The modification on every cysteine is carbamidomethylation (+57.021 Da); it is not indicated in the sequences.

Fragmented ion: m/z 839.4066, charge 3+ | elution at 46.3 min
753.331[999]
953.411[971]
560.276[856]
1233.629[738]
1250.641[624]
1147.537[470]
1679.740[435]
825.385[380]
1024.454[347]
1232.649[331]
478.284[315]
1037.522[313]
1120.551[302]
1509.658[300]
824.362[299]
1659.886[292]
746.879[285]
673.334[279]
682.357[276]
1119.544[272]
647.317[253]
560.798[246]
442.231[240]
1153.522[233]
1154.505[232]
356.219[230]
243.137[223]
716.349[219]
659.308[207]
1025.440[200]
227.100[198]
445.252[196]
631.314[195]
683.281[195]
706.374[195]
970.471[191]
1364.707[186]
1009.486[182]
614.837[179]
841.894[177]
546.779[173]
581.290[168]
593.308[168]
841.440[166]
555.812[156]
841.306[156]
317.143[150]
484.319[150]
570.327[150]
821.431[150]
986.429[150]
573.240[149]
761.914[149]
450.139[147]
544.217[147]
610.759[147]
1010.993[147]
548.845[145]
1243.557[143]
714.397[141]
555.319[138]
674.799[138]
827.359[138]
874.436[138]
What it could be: {"[+43.0058]-AVVELHTADGTLIEAEACDVGFR": "long shot, 35%", "other": "likely, 65%"}
Measured neutral mass: 2515.198 Da
Labelled peaks:
753.331[999] y6+
953.411[971] y8+
560.276[856] b11-H2O++
1233.629[738] ?
1250.641[624] b12+
1147.537[470] ?
1679.740[435] ?
825.385[380] ?
1024.454[347] y9+
1232.649[331] b12-H2O+
478.284[315] y4+
1037.522[313] ?
1120.551[302] b11-H2O+ 13C
1509.658[300] ?
824.362[299] y7+
1659.886[292] ?
746.879[285] b14++
673.334[279] ?
682.357[276] b13++
1119.544[272] b11-H2O+
647.317[253] ?
560.798[246] ?
442.231[240] b4+
1153.522[233] ?
1154.505[232] ?
356.219[230] internal LIE
243.137[223] ?
716.349[219] ?
659.308[207] ?
1025.440[200] ?
227.100[198] ?
445.252[196] ?
631.314[195] ?
683.281[195] ?
706.374[195] ?
970.471[191] ?
1364.707[186] ?
1009.486[182] ?
614.837[179] ?
841.894[177] ?
546.779[173] ?
581.290[168] ?
593.308[168] y5+
841.440[166] ?
555.812[156] ?
841.306[156] ?
317.143[150] ?
484.319[150] ?
570.327[150] ?
821.431[150] ?
986.429[150] ?
573.240[149] ?
761.914[149] ?
450.139[147] ?
544.217[147] ?
610.759[147] ?
1010.993[147] ?
548.845[145] ?
1243.557[143] ?
714.397[141] ?
555.319[138] b5+
674.799[138] ?
827.359[138] ?
874.436[138] ?

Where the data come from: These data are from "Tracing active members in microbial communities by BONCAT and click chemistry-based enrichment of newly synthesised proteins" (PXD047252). Organisms in this study: Saccharomyces cerevisiae and Escherichia coli str. K-12 substr. W3110. Conditions of this sample: extract: newly synthesised protein eluate (amino acid-blocked streptavidin beads). Digested with trypsin. Spectra from Bruker Daltonics timsTOF series.